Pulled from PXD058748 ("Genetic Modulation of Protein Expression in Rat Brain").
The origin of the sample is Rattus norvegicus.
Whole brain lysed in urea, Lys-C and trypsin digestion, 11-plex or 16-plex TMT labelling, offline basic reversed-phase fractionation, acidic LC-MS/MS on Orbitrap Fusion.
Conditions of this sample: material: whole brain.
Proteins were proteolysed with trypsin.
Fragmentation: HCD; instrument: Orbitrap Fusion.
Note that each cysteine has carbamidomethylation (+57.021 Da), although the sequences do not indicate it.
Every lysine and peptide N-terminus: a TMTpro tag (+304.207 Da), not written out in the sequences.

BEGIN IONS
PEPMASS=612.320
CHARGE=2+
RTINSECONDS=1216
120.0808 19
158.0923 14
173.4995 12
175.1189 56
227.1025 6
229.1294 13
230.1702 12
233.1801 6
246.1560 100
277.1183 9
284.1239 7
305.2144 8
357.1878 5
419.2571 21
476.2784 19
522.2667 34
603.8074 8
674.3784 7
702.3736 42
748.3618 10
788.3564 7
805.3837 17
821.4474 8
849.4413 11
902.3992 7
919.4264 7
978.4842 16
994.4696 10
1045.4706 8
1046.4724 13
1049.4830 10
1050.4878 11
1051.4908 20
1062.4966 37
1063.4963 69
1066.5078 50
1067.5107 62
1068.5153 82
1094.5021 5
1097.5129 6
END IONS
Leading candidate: NGPEFEAR
Probability correct: 99%
Alternative assignments: none close
Modified residues: only the fixed ones
Elemental formula: C47[13C]7H83N13[15N]2O17
Intensity explained: 50%
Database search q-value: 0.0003
From protein: Splicing factor 3A subunit 1 (Sf3a1, D3ZQM0)
Organism: Rattus norvegicus
Residues the ladder does not order: P3-E4
Assigned peaks: 246.16 (y2); 175.12 (y1); 702.37 (b4); 522.27 (y4); 419.26 (b1); 476.28 (b2); 120.08 (Imm-F); 805.38 (y7); 978.48 (b6); 158.09 (y1-NH3); 229.13 (y2-NH3); 849.44 (b5); 748.36 (y6); 277.12 (EF internal); 305.21 (whole tag); 603.81 (p-NH3^2+); 821.45 (a5); 284.12 (GPE internal); 788.36 (y7-NH3); 674.38 (a4); 227.10 (PE internal); 357.19 (y3-H2O)